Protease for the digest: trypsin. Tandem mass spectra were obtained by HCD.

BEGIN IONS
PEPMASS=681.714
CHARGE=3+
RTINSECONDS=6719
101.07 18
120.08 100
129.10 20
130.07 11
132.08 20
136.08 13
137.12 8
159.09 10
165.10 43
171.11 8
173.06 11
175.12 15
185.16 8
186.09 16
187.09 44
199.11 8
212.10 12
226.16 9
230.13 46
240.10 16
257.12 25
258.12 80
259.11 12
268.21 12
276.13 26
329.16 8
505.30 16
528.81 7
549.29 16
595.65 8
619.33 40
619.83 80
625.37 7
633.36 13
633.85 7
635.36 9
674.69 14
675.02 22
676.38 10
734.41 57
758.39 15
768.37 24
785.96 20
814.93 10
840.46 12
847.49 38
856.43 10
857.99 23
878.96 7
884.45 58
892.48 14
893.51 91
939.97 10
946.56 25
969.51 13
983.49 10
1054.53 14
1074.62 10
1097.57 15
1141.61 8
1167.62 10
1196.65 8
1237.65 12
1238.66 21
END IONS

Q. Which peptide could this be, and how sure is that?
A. AWAGSPKGTIQVITQGTSLK
Probability correct: 99%

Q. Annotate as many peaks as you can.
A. 101.07 Imm-Q; 129.10 y1-18; 159.09 Imm-W; 230.13 a2; 258.12 b2; 329.16 b3; 505.30 y5; 528.81 y10-18^2; 549.29 b11^2; 625.37 int(PKGTIQ); 633.36 y6; 734.41 y7; 785.96 y15^2; 847.49 y8; 856.43 b9; 857.99 y17^2; 892.48 b18^2; 893.51 y18^2; 946.56 y9; 969.51 b10; 1074.62 y10; 1097.57 b11; 1196.65 b12

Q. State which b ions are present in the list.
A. b2, b3, b9, b10, b11, b12 and b18.

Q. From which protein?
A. D-3-phosphoglycerate dehydrogenase (PHGDH, O43175), residues 345 to 364.

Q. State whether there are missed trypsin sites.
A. 1 left uncut: after K7.